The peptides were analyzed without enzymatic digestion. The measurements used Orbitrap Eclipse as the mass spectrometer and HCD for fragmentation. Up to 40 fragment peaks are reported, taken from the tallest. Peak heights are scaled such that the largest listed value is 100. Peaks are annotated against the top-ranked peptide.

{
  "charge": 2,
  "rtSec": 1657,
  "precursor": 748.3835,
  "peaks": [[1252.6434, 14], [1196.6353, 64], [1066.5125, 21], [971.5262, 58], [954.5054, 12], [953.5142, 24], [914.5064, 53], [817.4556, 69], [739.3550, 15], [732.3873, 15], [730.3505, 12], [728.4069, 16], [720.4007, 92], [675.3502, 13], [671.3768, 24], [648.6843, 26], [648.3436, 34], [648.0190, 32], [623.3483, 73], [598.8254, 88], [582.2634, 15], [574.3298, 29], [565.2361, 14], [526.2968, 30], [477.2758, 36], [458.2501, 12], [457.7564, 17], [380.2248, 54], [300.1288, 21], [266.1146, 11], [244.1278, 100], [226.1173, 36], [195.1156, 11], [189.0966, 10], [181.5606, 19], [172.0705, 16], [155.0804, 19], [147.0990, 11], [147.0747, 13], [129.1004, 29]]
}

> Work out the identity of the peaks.
y2	244.1278
y7	720.4007
y12^2	598.8254
y6	623.3483
y8	817.4556
y12	1196.6353
y10	971.5262
internal PPGK	380.2248
y9	914.5064
y2-H2O	226.1173
y5	526.2968
internal PPPPGK	574.3298
b3	300.1288
internal GP	155.0804
y9^2	457.7564
b2	172.0705
b6	582.2634
b6-NH3	565.2361
b13	1252.6434
y1	147.0747
b14^2	675.3502
y10-NH3	954.5054

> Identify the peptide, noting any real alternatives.
GNQPQGPPPPPGKPQ
Conf.: 99%

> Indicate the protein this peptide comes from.
Basic salivary proline-rich protein 2 (PRB2, P02812), residues 65 to 79; it is shared, with other genes numbering 1.

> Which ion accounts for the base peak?
The ion observed at m/z 244.1278 is y2. It represents the last 2 residues (PQ), charge 1+.

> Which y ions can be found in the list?
y1, y2, y5, y6, y7, y8, y9, y10 and y12.